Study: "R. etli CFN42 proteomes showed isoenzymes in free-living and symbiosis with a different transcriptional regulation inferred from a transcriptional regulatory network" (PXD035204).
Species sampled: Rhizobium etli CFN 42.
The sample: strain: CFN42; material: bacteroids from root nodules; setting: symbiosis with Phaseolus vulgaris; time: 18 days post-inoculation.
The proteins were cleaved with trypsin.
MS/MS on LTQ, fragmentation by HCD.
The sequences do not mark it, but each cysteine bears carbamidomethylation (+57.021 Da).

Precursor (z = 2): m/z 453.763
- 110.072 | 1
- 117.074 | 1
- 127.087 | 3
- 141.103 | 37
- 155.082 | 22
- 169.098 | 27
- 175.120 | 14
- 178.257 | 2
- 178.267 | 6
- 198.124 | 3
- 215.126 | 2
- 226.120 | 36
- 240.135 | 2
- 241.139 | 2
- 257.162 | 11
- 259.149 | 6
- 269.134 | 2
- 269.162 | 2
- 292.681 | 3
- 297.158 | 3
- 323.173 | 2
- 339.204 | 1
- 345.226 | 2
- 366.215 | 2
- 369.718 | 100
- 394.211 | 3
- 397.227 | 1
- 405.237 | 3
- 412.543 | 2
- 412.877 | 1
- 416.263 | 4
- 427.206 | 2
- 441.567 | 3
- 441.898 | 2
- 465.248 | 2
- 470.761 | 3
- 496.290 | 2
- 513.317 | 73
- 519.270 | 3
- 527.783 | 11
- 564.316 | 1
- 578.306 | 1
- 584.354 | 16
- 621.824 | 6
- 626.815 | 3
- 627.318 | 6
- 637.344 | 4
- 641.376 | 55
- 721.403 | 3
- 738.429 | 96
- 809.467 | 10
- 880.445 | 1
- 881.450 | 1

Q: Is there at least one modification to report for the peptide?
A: The answer is no.

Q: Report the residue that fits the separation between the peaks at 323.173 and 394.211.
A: With a residue mass of 71.037, alanine (A) matches the gap of 71.038.

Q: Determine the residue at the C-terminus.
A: Arginine (R).

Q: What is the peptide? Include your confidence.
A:
#1 PAPGAPAAVR	99%

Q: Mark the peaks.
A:
127.087 → int PG-CO
141.103 → a2
155.082 → int PG
169.098 → b2
175.120 → y1
226.120 → int APG
240.135 → int APA
257.162 → y5++
292.681 → y6++
297.158 → int APGA
323.173 → b4
339.204 → int PAAV
345.226 → y3
366.215 → a5
369.718 → y8++
394.211 → b5
405.237 → y9++
416.263 → y4
465.248 → int PGAPAA
496.290 → y5-NH3
513.317 → y5
584.354 → y6
641.376 → y7
721.403 → y8-NH3
738.429 → y8
809.467 → y9

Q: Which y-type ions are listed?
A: y1, y3, y4, y5, y6, y7, y8 and y9.

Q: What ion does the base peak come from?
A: The annotation at m/z 369.718 is y8++, which stands for the last 8 residues (PGAPAAVR), charge 2+.